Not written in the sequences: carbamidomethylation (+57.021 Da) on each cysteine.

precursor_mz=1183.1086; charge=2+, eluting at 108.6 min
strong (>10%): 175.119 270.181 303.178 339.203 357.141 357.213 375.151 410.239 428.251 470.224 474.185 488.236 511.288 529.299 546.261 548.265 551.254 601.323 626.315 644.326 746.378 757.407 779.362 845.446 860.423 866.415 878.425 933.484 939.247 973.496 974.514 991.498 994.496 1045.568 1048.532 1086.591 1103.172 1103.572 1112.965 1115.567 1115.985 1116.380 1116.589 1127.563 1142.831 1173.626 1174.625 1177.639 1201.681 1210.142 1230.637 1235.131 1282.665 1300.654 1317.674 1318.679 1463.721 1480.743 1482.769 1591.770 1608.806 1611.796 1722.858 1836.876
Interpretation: [Carbamyl]-LISATDIQYSGSLLNSLNEQR (prob. 99%)
Modifications: carbamylation on the N-terminus; Chemical formula: C100H165N29O37; Mass error: +4.4 ppm; Bond coverage: 17 of 20; Species: Homo sapiens
Explained peaks:
- 175.119: y_1
- 270.181: b_2
- 303.178: y_2
- 339.203: b_3-H2O
- 357.213: b_3
- 375.151: SATD internal
- 410.239: b_4-H2O
- 428.251: b_4
- 511.288: b_5-H2O
- 529.299: b_5
- 546.261: y_4
- 626.315: b_6-H2O
- 644.326: b_6
- 746.378: y_6
- 757.407: b_7
- 860.423: y_7
- 973.496: y_8
- 1048.532: b_9
- 1086.591: y_9
- 1173.626: y_10
- 1174.625: y_10 M+1
- 1230.637: y_11
- 1300.654: y_12-NH3
- 1317.674: y_12
- 1318.679: y_12 M+1
- 1463.721: y_13-NH3
- 1480.743: y_13
- 1591.770: y_14-NH3
- 1608.806: y_14

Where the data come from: Organism(s): Homo sapiens. The peptides result from digestion with trypsin. Acquired with HCD fragmentation.